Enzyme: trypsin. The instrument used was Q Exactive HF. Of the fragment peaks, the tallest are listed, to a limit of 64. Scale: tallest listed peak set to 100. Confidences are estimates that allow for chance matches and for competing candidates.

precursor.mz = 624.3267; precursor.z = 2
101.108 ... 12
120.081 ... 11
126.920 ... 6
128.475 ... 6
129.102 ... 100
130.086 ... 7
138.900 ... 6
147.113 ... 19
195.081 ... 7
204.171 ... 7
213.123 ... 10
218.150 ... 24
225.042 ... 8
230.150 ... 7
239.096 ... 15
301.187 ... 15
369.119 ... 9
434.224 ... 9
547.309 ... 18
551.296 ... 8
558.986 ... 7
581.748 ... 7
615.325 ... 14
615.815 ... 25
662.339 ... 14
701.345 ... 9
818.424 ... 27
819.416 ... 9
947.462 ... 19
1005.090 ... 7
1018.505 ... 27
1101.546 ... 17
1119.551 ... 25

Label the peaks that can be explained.
147.113 y1 +K | 218.150 y2 +A | 434.224 y4 +SE | 547.309 y5 +L | 662.339 y6 +D | 818.424 y8 +GV | 947.462 y9 +E | 1018.505 y10 +A | 1119.551 y11 +T | 230.150 b2 +KT | 301.187 b3 +A | 701.345 b7 | 1101.546 b11 | 129.102 y1-18 | 130.086 y1-17 | 213.123 b2-17 | 101.108 a1 | 615.325 prec-18^2 | 615.815 prec-17^2

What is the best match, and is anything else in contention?
  KTAEGVDLSEAK 0.99

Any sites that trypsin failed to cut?
Cleavage did not occur after K1; the total is 1.

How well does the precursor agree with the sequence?
The computed m/z is 624.3275; the error is therefore -1.3 ppm.

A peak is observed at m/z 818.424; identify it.
m/z 818.424, ion y8, the last 8 residues (GVDLSEAK), charge 1+.